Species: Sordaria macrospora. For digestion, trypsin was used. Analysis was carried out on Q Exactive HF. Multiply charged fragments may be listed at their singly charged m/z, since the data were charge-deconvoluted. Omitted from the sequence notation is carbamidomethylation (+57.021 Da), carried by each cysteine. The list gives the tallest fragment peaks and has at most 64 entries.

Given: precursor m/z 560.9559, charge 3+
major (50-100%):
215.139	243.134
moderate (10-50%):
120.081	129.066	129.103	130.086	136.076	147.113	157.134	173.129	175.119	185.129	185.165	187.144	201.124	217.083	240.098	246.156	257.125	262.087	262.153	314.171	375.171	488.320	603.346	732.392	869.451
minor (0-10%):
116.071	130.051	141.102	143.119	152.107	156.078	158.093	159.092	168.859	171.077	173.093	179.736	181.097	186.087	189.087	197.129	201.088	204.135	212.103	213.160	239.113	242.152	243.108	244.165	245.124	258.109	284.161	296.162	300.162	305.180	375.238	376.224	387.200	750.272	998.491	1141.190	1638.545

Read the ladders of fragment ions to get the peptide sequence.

Charge 3+ and m/z 560.9559 put the neutral mass of the precursor at 1679.846 Da.

We read the y series from the C-terminus, starting from water plus a proton (19.018):
y1 175.119: +156.101 = R
y2 262.153: +87.034 = S
y3 375.238: +113.085 = L/I
y4 488.320: +113.082 = L/I
y5 603.346: +115.026 = D
y6 732.392: +129.046 = E
y7 869.451: +137.059 = H
y8 998.491: +129.040 = E
From the last y ion to the whole peptide (MH+): 682.36 = a gap, left open

b ladder from the N-terminus, baseline proton = 1.007:
b2 243.134: +242.127 = a gap, perhaps E + L/I, or K + N
b3 314.171: +71.037 = A

Joining the ladders at b 314.171 and y 998.491: 369.20 = a gap, left open

Combined: (242.127 Da)A(369.20 Da)EHEDLLSR. These steps give only the mass of each gap. L = Leu or Ile.

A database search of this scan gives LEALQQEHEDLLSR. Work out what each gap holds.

The gap of 242.127 is LE, calculated 242.127.
The gap of 369.20 is LQQ, calculated 369.201.
Peptide mass: 1679.848 Da (calculated).

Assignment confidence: very high
Marked peaks: 157.134 int. AL-28, 158.093 y1-17, 173.093 int. EA-28, 173.129 int. LS-28, 175.119 y1, 185.129 int. AL, 201.088 int. EA, 201.124 int. LS, 215.139 a2, 240.098 int. QE-18, 242.152 int. LQ, 243.134 b2, 245.124 y2-17, 257.125 int. QQ, 258.109 int. QE, 262.153 y2, 296.162 b3-18, 314.171 b3, 375.238 y3, 488.320 y4, 603.346 y5, 732.392 y6, 869.451 y7, 998.491 y8